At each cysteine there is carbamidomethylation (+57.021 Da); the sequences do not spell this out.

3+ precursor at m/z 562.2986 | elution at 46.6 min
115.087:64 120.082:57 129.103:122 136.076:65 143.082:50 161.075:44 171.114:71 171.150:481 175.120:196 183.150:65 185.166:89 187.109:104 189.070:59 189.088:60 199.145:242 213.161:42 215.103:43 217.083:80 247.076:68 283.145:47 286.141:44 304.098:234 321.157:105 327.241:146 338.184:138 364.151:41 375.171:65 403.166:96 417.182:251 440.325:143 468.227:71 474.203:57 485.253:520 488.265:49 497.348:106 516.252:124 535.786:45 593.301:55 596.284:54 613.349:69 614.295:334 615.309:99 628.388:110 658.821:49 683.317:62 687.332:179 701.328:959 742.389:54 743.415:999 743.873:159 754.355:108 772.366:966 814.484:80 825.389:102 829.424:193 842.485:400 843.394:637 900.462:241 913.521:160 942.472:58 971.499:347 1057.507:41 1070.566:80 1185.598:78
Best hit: KVVIGMDVAASEFYR
Probability correct: 0.99
Modified residues: none
Theoretical neutral mass: 1683.8654 Da
Precursor mass error: +5.1 ppm
Protein: Beta-enolase (ENO3, P13929)
Protein positions: 239-253
Organism: Homo sapiens
Precursor neutral mass: 1683.874 Da
Residues whose order the peaks leave open: K1-V3
Annotation:
743.415 b7+
772.366 y6+
701.328 y5+
485.253 y3+
171.150 internal VV-CO
842.485 b8+
614.295 y4+
417.182 internal IGMD
199.145 internal VV
304.098 internal GMD
175.120 y1+
913.521 b9+
327.241 b3+
440.325 b4+
338.184 y2+
628.388 b6+
754.355 y6-H2O+
497.348 b5+
321.157 y2-NH3+
187.109 internal DV-CO
825.389 y7-H2O+
403.166 internal GMDV
185.166 internal VI-CO
217.083 internal SE
814.484 a8+
171.114 internal IG
468.227 y3-NH3+
247.076 internal MD
136.076 immonium Y
115.087 internal AA-CO
683.317 y5-H2O+
189.088 internal SE-CO
189.070 internal GM
942.472 y8+
120.082 immonium F
596.284 y4-H2O+
143.082 internal AA
161.075 internal GM-CO
286.141 internal DVA
215.103 internal DV
213.161 internal VI
364.151 internal SEF
1057.507 y9+

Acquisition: The biological material was derived from Homo sapiens. Fragmented by HCD.